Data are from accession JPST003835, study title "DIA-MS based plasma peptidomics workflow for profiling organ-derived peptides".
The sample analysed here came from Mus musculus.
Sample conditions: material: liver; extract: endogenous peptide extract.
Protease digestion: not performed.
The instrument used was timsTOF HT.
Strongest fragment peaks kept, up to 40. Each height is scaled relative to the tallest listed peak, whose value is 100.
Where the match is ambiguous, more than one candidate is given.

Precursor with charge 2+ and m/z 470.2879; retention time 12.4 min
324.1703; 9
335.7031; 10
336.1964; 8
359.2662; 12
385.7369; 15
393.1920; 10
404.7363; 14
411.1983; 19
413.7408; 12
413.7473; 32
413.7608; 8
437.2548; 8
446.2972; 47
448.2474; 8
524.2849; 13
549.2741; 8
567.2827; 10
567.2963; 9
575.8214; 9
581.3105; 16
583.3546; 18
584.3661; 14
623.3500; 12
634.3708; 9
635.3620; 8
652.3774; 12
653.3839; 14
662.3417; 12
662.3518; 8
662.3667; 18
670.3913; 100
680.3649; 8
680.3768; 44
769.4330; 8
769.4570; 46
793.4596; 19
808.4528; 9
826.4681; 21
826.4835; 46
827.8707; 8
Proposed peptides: {"LGVSHSVLK": "very strong"}
Modified residues: none
Elemental formula: C42H74N12O12
Calculated monoisotopic mass: 938.5549 Da
Precursor mass error: +6.7 ppm
Bonds covered: 8 of 8
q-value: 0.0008
From protein: Cytochrome b-c1 complex subunit 2, mitochondrial (Uqcrc2, Q9DB77)
Organism: Mus musculus
Observed mass: 938.561 Da
Order taken from the database: none
Peak annotations: 324.1703 int(VSH); 335.7031 y6++; 359.2662 y3; 404.7363 y8-H2O++; 411.1983 int(VSHS); 413.7408 y8++; 437.2548 int(HSVL); 446.2972 y4; 581.3105 b6; 583.3546 y5; 652.3774 y6-H2O; 662.3667 b7-H2O; 670.3913 y6; 680.3768 b7; 769.4570 y7; 793.4596 b8; 826.4835 y8